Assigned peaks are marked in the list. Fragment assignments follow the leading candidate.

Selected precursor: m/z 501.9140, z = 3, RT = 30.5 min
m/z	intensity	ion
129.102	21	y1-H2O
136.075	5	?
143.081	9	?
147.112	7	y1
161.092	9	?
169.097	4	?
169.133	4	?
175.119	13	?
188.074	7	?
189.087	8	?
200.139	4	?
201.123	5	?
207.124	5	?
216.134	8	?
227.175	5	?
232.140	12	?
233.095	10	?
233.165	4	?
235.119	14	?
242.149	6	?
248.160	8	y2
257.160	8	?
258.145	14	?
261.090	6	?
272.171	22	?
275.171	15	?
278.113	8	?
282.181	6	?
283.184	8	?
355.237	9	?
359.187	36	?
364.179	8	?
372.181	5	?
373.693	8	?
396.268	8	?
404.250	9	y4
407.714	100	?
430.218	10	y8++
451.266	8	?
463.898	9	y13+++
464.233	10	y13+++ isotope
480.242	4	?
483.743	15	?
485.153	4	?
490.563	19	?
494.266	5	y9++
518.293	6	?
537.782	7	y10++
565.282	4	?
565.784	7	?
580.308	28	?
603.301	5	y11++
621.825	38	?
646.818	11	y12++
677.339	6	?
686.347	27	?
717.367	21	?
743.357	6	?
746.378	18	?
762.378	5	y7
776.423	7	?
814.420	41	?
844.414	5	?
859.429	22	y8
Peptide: NPSMSKPDGWGVTK (90%)
Modified residues: none
Molecular formula: C65H102N18O21S
Calculated mass: 1502.7188 Da
Precursor mass error: +0.9 ppm
Matched intensity: 16%
Measured neutral mass: 1502.720 Da
Specificity: one end was not made by the enzyme
Order not fixed by the main ion series: D8-W10, G11-V12

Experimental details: Organism(s): Homo sapiens. Protein cleavage by trypsin. Fragmentation by HCD; spectra measured on Orbitrap Fusion Lumos.